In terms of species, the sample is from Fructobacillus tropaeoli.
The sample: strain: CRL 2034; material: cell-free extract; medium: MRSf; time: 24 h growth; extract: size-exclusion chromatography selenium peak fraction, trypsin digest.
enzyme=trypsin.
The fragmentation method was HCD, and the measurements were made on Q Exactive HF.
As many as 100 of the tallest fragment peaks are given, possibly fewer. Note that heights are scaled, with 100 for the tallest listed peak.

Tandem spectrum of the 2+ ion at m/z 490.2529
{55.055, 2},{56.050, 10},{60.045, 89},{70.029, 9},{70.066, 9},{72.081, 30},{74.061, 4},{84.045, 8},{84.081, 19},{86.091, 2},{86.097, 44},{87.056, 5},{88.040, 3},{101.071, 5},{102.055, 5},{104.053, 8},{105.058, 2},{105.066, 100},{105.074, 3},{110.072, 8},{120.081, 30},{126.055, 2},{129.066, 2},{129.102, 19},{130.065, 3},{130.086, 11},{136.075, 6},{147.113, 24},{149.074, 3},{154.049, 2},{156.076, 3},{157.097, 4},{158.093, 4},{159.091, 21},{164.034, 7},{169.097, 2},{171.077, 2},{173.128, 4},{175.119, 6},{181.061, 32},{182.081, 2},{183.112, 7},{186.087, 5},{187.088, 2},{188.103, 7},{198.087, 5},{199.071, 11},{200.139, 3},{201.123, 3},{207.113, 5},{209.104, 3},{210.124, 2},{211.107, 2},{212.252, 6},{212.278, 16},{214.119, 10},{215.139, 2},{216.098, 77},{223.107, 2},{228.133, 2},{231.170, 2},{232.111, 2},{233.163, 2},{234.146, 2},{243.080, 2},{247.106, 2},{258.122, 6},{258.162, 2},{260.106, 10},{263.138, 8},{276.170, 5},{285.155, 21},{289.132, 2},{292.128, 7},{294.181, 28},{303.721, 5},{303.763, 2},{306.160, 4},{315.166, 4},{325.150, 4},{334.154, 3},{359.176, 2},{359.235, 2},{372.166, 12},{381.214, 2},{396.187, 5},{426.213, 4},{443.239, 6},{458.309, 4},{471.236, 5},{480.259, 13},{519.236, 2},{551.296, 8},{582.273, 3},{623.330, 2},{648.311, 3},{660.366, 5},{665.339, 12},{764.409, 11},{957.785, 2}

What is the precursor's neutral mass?
Applying (m/z − 1.00728) × 2 yields 978.491 Da.

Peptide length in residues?
The peptide is 8 residues long.

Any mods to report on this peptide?
Nope.

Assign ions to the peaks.
  147.113 y1
  294.181 y2
  480.259 y3
  551.296 y4
  665.339 y5
  764.409 y6
  216.098 b2
  315.166 b3
  129.102 y1-H2O
  130.086 y1-NH3
  276.170 y2-H2O
  648.311 y5-NH3
  198.087 b2-H2O
  199.071 b2-NH3
  60.045 a1
  188.103 a2
  158.093 int NA-CO
  186.087 int NA
  200.139 int QV-CO
  214.119 int VN
  228.133 int QV
  258.122 int AW
  285.155 int VNA
  306.160 int WF-CO
  334.154 int WF
  372.166 int NAW
  471.236 int VNAW
  519.236 int NAWF
  72.081 imm. V
  84.045 imm. Q-NH3
  84.081 imm. K-NH3
  87.056 imm. N
  101.071 imm. Q
  120.081 imm. F
  159.091 imm. W

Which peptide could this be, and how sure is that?
SQVNAWFK - 99%

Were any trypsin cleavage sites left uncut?
The peptide contains none.

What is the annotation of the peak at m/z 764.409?
That's y6 at m/z 764.409, in other words the last 6 residues (VNAWFK), charge 1+.